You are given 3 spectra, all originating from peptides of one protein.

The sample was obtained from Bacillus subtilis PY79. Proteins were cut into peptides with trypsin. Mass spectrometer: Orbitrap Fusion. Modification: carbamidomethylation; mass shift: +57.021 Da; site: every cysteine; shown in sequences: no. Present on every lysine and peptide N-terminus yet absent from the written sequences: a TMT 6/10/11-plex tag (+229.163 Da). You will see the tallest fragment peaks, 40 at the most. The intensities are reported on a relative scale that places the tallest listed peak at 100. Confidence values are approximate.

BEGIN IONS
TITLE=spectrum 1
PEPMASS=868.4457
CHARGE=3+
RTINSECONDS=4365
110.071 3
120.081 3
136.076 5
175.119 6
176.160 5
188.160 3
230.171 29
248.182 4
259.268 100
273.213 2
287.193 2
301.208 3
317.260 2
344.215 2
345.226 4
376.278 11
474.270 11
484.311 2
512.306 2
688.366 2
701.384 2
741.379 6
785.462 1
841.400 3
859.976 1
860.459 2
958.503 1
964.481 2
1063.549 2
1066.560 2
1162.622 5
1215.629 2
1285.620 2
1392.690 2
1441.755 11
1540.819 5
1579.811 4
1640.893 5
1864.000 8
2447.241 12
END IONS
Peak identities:
175.119  y1
345.226  y3
474.270  y4
688.366  y6
964.481  y8
1063.549  y9
1162.622  y10
287.193  b1
344.215  b2
512.306  b4
741.379  b7
1441.755  b13
1540.819  b14
958.503  b17^2
484.311  a4
120.081  imm. F
230.171  tag ion
Peptide: GGPAGGDGGKGGDVVFEVDEGLR (0.90)

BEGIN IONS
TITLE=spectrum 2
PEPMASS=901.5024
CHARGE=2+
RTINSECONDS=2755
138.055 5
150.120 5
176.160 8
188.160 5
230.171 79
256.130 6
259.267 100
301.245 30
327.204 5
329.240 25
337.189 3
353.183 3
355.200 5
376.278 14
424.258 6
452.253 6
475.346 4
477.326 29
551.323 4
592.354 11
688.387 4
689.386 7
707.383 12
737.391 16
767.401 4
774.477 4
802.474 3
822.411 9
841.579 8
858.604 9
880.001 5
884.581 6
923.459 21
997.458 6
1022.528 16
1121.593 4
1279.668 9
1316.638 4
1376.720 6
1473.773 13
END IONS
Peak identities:
376.278  y1
477.326  y2
592.354  y3
707.383  y4
822.411  y5
923.459  y6
1022.528  y7
1121.593  y8
1279.668  y10
1376.720  y11
1473.773  y12
737.391  y12^2
329.240  b1
301.245  a1
256.130  internal PGT
353.183  internal PPGT
355.200  internal PGTV
452.253  internal PPGTV
551.323  internal PPGTVV
230.171  tag ion
Peptide: VPPGTVVTDDDTK (0.99)

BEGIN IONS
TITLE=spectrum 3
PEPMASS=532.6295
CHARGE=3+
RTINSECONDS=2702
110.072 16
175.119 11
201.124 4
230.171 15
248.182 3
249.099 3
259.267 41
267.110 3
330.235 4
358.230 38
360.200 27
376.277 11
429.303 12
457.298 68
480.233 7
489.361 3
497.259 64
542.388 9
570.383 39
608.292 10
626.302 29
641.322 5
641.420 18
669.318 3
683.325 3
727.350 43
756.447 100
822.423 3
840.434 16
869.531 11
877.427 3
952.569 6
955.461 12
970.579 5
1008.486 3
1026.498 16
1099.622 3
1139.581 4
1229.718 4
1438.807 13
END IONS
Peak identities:
175.119  y1
360.200  y3
497.259  y4
626.302  y5
727.350  y6
840.434  y7
955.461  y8
1026.498  y9
1139.581  y10
358.230  b1
457.298  b2
570.383  b3
641.420  b4
756.447  b5
869.531  b6
970.579  b7
1099.622  b8
480.233  y4-17
608.292  y5-18
822.423  y7-18
1008.486  y9-18
952.569  b7-18
330.235  a1
429.303  a2
542.388  a3
249.099  internal EH-18
267.110  internal EH
110.072  imm. H
230.171  tag ion
Peptide: QVIADLTEHGQR (0.99)

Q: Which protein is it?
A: GTPase Obg (obg, P20964).

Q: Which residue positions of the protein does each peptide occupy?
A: GGPAGGDGGKGGDVVFEVDEGLR (31-53), VPPGTVVTDDDTK (89-101), QVIADLTEHGQR (102-113).

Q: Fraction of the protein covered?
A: covered=48; length=428 residues; coverage=11%